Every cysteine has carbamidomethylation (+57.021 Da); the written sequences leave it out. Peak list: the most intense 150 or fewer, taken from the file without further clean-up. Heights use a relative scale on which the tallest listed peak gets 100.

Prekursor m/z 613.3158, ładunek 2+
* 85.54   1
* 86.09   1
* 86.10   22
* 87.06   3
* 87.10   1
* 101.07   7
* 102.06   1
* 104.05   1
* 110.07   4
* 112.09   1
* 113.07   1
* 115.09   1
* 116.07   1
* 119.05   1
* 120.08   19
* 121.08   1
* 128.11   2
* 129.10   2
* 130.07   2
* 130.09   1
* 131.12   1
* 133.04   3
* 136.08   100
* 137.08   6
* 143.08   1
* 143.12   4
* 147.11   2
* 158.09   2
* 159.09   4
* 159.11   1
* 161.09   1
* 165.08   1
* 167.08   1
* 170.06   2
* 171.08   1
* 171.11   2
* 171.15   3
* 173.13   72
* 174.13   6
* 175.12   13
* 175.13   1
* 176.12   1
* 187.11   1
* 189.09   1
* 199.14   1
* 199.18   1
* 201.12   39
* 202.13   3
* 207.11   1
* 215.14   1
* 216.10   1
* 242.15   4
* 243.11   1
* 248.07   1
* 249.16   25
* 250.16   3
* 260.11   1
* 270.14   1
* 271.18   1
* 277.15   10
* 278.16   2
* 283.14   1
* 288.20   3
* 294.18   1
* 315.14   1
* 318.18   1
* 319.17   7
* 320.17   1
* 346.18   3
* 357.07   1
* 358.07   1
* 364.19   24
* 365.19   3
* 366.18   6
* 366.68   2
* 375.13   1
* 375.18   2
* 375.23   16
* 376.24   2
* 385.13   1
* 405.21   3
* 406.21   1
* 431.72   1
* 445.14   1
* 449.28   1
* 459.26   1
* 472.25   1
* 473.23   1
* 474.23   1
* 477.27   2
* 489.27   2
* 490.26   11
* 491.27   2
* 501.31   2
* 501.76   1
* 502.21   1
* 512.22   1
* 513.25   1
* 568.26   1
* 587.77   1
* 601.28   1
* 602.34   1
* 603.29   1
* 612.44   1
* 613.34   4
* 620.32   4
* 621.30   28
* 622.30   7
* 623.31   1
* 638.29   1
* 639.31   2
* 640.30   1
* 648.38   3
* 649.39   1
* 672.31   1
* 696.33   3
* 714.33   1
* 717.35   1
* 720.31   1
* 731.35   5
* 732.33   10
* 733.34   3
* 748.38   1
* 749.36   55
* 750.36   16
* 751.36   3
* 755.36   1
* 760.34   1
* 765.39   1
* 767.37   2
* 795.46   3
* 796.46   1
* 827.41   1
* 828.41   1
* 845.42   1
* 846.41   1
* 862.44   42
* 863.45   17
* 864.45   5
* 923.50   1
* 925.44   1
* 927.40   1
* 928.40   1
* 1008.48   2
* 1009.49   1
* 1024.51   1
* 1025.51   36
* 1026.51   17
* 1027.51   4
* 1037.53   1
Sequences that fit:
  SLYLQMN(deam)SLR | 99%
Theoretical neutral mass: 1224.6173 Da; Error: -0.2 ppm; Backbone bonds with an ion: 8 of 9; Order not shown by the fragments: S1-L2
Fragment assignments:
| m/z | ion |
|---|---|
| 175.12 | y(1) |
| 288.20 | y(2) |
| 375.23 | y(3) |
| 490.26 | y(4) |
| 621.30 | y(5) |
| 749.36 | y(6) |
| 375.18 | y(6)^2 |
| 862.44 | y(7) |
| 431.72 | y(7)^2 |
| 1025.51 | y(8) |
| 513.25 | y(8)^2 |
| 201.12 | b(2) |
| 364.19 | b(3) |
| 477.27 | b(4) |
| 158.09 | y(1)-NH3 |
| 271.18 | y(2)-NH3 |
| 472.25 | y(4)-H2O |
| 473.23 | y(4)-NH3 |
| 603.29 | y(5)-H2O |
| 731.35 | y(6)-H2O |
| 732.33 | y(6)-NH3 |
| 366.18 | y(6)-H2O^2 |
| 845.42 | y(7)-NH3 |
| 1008.48 | y(8)-NH3 |
| 346.18 | b(3)-H2O |
| 459.26 | b(4)-H2O |
| 173.13 | a(2) |
| 449.28 | a(4) |
| 242.15 | internal LQ |
| 249.16 | internal LY-CO |
| 260.11 | internal QM |
| 277.15 | internal LY |
| 375.13 | internal QMN(deam) |
| 405.21 | internal YLQ |
| 86.10 | immonium L/I |
| 101.07 | immonium Q |
| 104.05 | immonium M |
| 112.09 | immonium R-NH3 |
| 136.08 | immonium Y |
| 87.10 | immonium L/I M+1 |
| 137.08 | immonium Y M+1 |
| 174.13 | a(2) M+1 |
| 175.13 | a(2) M+2 |
| 176.12 | y(1) M+1 |
| 202.13 | b(2) M+1 |
| 250.16 | internal LY-CO M+1 |
| 278.16 | internal LY M+1 |
| 365.19 | b(3) M+1 |
| 366.68 | y(6)-H2O^2 M+1 |
| 376.24 | y(3) M+1 |
| 406.21 | internal YLQ M+1 |
| 491.27 | y(4) M+1 |
| 622.30 | y(5) M+1 |
| 623.31 | y(5) M+2 |
| 733.34 | y(6)-NH3 M+1 |
| 750.36 | y(6) M+1 |
| 751.36 | y(6) M+2 |
| 863.45 | y(7) M+1 |
| 864.45 | y(7) M+2 |
| 1009.49 | y(8)-NH3 M+1 |
| 1026.51 | y(8) M+1 |
| 1027.51 | y(8) M+2 |

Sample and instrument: Sample: Homo sapiens. Sample details: material: serum antibodies; clinical group: pemphigus; extract: desmoglein affinity-purified (bound) fraction; method: LC-MS/MS, Q Exactive Plus. The experiment used HCD for fragmentation.